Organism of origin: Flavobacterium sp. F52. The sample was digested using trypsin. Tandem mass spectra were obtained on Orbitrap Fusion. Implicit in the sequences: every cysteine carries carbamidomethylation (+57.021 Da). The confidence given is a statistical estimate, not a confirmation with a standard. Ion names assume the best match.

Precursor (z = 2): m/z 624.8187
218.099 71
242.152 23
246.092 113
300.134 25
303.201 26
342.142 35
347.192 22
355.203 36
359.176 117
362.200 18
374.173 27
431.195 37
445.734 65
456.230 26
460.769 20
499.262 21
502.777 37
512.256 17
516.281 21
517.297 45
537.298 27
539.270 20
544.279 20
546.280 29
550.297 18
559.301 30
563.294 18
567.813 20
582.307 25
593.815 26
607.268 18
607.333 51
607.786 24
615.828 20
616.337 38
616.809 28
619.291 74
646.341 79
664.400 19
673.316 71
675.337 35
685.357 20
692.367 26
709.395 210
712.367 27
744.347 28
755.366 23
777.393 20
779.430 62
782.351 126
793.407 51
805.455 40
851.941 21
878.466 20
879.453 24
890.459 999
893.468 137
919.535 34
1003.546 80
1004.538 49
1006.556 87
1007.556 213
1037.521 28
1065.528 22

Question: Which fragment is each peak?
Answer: y3 at 347.192, y5 at 517.297, y6 at 646.341, y7 at 793.407, y8 at 890.459, y8++ at 445.734, y9 at 1003.546, b2 at 246.092, b3 at 359.176, b4 at 456.230, b3-NH3 at 342.142, a2 at 218.099, internal-PFE at 374.173, internal-PFEG at 431.195, internal-PFEGL at 544.279, internal-PFEGLE at 673.316

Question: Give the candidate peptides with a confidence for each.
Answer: NMIPFEGLEAK (prob. 99%)

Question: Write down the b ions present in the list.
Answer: b2, b3 and b4.

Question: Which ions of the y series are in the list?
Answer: y3, y5, y6, y7, y8 and y9.